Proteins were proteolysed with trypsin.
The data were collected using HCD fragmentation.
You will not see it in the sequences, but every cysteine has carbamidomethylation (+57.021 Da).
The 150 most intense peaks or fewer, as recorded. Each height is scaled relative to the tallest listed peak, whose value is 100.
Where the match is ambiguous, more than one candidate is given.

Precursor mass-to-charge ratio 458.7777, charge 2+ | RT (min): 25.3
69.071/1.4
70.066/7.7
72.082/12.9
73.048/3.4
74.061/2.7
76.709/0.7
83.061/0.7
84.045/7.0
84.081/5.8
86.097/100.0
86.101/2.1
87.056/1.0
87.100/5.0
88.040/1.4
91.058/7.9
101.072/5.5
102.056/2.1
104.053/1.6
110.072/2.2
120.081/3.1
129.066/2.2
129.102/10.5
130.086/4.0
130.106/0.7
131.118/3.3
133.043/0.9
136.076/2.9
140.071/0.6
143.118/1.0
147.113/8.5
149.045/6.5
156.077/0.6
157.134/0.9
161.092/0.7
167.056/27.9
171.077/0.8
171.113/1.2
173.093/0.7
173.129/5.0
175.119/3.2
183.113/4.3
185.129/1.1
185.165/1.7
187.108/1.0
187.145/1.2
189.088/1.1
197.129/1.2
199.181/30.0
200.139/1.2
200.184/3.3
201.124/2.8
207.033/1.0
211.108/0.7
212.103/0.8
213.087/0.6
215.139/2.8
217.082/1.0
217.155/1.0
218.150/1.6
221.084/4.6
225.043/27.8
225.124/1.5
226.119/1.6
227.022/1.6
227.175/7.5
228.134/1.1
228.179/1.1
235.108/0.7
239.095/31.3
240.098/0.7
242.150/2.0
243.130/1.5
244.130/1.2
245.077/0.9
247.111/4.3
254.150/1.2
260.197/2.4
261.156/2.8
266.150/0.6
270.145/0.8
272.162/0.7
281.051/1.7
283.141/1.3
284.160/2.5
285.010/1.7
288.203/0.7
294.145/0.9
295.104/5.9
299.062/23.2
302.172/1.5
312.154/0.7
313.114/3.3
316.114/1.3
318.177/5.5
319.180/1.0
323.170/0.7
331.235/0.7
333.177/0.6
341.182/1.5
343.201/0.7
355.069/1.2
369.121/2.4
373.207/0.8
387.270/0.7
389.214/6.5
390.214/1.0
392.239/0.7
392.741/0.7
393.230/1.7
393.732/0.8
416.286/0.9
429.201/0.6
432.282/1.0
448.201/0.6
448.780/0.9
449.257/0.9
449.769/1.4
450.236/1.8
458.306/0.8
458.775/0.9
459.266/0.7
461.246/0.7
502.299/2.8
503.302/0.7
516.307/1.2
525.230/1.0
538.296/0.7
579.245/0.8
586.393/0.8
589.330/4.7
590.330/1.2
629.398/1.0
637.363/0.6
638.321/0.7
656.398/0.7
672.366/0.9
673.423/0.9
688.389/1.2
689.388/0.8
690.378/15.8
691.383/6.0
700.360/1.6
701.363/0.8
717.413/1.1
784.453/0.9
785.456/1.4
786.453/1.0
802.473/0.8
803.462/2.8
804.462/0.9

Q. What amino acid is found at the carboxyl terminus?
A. K, lysine.

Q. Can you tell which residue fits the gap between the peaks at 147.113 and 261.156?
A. The peaks are 114.043 apart, matching asparagine (N) with residue mass 114.043.

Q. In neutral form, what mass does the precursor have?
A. 915.541 Da, which is the difference m/z − 1.00728 multiplied by 2.

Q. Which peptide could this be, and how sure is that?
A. LLTSLAGNK
Certainty: near certain
Not ruled out: none found

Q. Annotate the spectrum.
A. imm T at 74.061 | imm K-NH3 at 84.081 | imm L/I at 86.097 | imm N at 87.056 | imm L/I iso1 at 87.100 | internal AG-CO at 101.072 | internal AG at 129.066 | y1-H2O at 129.102 | y1-NH3 at 130.086 | y1-H2O iso1 at 130.106 | y1 at 147.113 | internal LA-CO at 157.134 | internal TS-CO at 161.092 | internal TS-H2O at 171.077 | internal SL-CO at 173.129 | internal SL-H2O at 183.113 | internal LA at 185.129 | internal LT-CO at 187.145 | internal TS at 189.088 | internal LT-H2O at 197.129 | a2 at 199.181 | a2 iso1 at 200.184 | internal SL at 201.124 | internal LT at 215.139 | b2 at 227.175 | b2 iso1 at 228.179 | internal LAG at 242.150 | y2-NH3 at 244.130 | internal SLA-H2O at 254.150 | y2 at 261.156 | internal SLA at 272.162 | internal LTS-H2O at 284.160 | internal LTS at 302.172 | y3 at 318.177 | y3 iso1 at 319.180 | internal TSLA at 373.207 | y4 at 389.214 | y4 iso1 at 390.214 | y8-H2O++ at 393.230 | y8-H2O++ iso1 at 393.732 | prec-H2O++ at 449.769 | prec++ at 458.775 | y5 at 502.299 | y5 iso1 at 503.302 | y6 at 589.330 | y6 iso1 at 590.330 | b7 at 656.398 | y7-H2O at 672.366 | y7 at 690.378 | y7 iso1 at 691.383 | y8-H2O at 785.456 | y8-H2O iso1 at 786.453 | y8 at 803.462 | y8 iso1 at 804.462

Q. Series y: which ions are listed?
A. y1, y2, y3, y4, y5, y6, y7 and y8.

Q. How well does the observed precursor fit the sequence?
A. Theory gives m/z 458.7767; the error is then +2.1 ppm.

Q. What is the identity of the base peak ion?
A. m/z 86.097 corresponds to imm L/I, i.e. the immonium ion of leucine or isoleucine.

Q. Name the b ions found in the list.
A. b2 and b7.